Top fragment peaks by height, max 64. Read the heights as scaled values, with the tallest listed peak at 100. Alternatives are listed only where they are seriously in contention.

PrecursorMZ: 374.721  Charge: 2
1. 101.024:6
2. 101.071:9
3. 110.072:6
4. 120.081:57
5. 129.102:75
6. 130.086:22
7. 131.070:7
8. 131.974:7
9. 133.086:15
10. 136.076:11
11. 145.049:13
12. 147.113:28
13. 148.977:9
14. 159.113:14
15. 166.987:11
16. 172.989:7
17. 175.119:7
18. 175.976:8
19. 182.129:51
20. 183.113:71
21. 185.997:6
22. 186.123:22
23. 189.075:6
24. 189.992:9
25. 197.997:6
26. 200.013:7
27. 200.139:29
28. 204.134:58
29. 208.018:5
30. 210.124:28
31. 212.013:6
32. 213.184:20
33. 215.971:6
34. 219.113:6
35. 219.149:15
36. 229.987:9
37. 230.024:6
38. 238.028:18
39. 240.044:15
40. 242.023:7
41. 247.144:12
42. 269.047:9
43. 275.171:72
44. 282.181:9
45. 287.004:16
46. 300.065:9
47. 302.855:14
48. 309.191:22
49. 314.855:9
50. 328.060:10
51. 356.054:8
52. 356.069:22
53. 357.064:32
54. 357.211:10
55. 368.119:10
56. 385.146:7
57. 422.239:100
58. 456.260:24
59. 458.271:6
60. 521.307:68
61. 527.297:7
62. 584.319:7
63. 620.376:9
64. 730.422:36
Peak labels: [(147.113, "y1"), (204.134, "y2"), (275.171, "y3"), (422.239, "y4"), (521.307, "y5"), (620.376, "y6"), (129.102, "y1-H2O"), (130.086, "y1-NH3"), (186.123, "y2-H2O"), (210.124, "b2-H2O"), (309.191, "b3-H2O"), (456.260, "b4-H2O"), (527.297, "b5-H2O"), (584.319, "b6-H2O"), (101.071, "a1"), (200.139, "a2"), (219.113, "int. FA"), (219.149, "int. VF-CO"), (247.144, "int. VF"), (120.081, "immonium F")]
Peptide call: QVVFAGK - near certain, 99%
Modified residues: none
Formula: C35H57N9O9
Explained intensity: 54%
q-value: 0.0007
From protein: Slr1855 protein (slr1855, P73606)
Protein's organism: Synechocystis sp.
Precursor neutral mass: 747.427 Da

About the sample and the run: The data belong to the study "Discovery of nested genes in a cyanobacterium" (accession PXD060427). Organism: Synechocystis sp. PCC 6803. Experimental condition: strain: PCC 6803 wild type; material: cells; genotype: wild type carrying rhamnose-inducible FLAG-tagged protein plasmid; medium: CD medium, high-density cultivation; time: 24 h after rhamnose induction; extract: anti-FLAG co-immunoprecipitation eluate. Cleaved with trypsin. Instrument of acquisition: Q Exactive HF. The software merged each recognised isotope cluster into one peak at charge 1.